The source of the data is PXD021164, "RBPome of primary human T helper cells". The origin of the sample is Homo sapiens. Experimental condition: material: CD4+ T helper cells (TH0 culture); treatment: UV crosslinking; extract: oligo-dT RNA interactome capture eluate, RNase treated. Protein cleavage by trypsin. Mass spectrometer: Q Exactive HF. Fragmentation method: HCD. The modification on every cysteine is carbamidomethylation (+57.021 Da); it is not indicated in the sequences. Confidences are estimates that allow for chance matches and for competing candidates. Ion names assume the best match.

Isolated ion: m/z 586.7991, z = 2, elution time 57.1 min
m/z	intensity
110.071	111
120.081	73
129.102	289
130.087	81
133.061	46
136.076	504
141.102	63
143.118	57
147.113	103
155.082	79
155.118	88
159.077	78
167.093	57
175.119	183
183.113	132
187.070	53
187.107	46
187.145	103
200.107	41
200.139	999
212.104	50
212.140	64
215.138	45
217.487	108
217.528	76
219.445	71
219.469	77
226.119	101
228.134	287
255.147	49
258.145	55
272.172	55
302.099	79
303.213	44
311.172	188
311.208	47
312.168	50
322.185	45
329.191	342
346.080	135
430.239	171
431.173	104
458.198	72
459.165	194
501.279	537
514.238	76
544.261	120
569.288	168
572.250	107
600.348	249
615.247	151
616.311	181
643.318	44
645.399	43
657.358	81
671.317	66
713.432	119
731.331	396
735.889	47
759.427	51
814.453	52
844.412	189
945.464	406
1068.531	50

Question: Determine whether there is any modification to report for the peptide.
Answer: No modifications to list.

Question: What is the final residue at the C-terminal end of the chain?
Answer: R, arginine.

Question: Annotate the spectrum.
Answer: 200.139 (a2); 501.279 (y5); 945.464 (y9); 731.331 (y7); 228.134 (b2); 844.412 (y8); 311.172 (b3-H2O); 175.119 (y1); 616.311 (y6); 430.239 (y4); 187.145 (internal IT-CO); 302.099 (internal DDA); 159.077 (internal AS); 272.172 (y2); 187.070 (internal DA); 255.147 (y2-NH3); 215.138 (internal IT)

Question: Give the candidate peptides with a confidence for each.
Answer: NITLDDASAPR
Estimated confidence: confident, 99%

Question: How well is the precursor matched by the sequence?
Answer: The calculated m/z is 586.7989, so the error is +0.3 ppm.

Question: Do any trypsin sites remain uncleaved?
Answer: None.

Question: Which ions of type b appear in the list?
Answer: b2.

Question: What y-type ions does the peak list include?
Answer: y1, y2, y4, y5, y6, y7, y8 and y9.